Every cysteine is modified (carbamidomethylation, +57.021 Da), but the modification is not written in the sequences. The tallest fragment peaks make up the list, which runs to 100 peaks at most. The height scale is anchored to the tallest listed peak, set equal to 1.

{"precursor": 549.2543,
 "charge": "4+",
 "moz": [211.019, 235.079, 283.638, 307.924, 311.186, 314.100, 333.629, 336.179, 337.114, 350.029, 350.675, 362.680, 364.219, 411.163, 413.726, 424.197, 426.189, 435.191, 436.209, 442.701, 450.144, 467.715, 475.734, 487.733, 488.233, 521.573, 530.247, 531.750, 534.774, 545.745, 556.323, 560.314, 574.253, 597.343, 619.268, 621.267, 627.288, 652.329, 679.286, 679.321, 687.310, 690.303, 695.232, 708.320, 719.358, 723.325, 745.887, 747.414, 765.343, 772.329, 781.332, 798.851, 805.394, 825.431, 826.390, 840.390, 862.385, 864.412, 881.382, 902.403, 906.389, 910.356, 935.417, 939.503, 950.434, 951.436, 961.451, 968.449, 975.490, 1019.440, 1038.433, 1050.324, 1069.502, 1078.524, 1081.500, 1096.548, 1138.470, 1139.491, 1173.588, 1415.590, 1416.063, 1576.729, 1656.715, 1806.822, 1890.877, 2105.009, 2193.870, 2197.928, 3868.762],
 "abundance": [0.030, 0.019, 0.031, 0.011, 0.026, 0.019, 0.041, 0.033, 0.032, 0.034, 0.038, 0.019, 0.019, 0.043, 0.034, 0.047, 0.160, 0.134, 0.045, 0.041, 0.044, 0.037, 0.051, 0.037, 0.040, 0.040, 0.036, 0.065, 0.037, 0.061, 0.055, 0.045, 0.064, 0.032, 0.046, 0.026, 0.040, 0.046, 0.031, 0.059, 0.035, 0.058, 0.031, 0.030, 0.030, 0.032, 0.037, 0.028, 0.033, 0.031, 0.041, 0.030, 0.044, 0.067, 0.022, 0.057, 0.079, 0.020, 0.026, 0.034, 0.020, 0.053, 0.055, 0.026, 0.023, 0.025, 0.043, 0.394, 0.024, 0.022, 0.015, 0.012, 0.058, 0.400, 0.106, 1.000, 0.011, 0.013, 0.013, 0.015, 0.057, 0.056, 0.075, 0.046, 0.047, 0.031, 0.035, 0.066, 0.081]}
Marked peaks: {"b(8)++": 488.233, "y(9)++": 545.745, "b(5)": 619.268, "y(5)": 652.329, "b(7)": 862.385, "y(8)": 961.451, "b(8)": 975.490, "b(14)": 1656.715}
Top hit: CKGCLKDIEEGDHNVEYK, highly likely, 90%
PTMs: only the fixed ones; Molecular formula: C91H144N26O33S2; Monoisotopic mass: 2192.9831 Da; Precursor error: +2.3 ppm; Bonds covered: 7 of 17; Protein match: Four and a half LIM domains 4 (Fhl4, Q8CDC8); Taxon: Mus musculus; Residues the ladder does not order: C1-L5, K6-D7, G11-H13, V15-K18

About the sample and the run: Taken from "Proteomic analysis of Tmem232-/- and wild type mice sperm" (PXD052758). Source organism: Mus musculus. Sample conditions: material: sperm from caudal epididymis; time: 8 weeks old; multiplexed genotypes: Tmem232 knockout and wild type. Digestion enzyme: trypsin. The instrument was timsTOF Pro. Multiply charged fragments may be listed at their singly charged m/z, since the data were charge-deconvoluted.